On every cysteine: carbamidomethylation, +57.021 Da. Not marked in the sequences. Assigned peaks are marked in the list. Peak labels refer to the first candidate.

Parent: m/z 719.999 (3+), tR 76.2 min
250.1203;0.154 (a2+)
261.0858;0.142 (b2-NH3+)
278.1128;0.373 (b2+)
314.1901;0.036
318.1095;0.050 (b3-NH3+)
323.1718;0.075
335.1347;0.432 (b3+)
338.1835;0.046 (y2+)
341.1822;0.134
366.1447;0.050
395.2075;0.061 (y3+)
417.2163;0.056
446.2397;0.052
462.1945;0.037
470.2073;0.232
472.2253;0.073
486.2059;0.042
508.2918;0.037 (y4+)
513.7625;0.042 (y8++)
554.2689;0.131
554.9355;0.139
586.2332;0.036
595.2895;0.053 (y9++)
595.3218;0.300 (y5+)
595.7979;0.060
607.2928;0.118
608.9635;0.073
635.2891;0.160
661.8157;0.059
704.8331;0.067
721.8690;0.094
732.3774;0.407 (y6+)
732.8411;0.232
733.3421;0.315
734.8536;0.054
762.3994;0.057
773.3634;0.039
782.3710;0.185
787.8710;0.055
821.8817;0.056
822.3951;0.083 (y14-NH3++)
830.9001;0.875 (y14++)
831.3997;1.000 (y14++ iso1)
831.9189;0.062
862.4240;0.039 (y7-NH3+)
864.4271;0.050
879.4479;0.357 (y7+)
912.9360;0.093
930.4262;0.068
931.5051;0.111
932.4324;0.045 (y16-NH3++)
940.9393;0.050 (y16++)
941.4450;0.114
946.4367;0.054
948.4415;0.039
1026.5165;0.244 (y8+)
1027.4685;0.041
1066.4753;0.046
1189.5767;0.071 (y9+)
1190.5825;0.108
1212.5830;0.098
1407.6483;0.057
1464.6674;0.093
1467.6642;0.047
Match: NYGYQ(+0.98)VGSVYFFHSLGYR
Match confidence: 0.85
Other possibilities: none in contention
Molecular formula: C103H136N24O28; Matched intensity: 56%; Backbone bonds with an ion: 11 of 17; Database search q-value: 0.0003

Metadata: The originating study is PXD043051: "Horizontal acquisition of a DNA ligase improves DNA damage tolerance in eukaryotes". Source organism: Adineta vaga. The enzyme used for digestion was trypsin. Run on timsTOF Pro.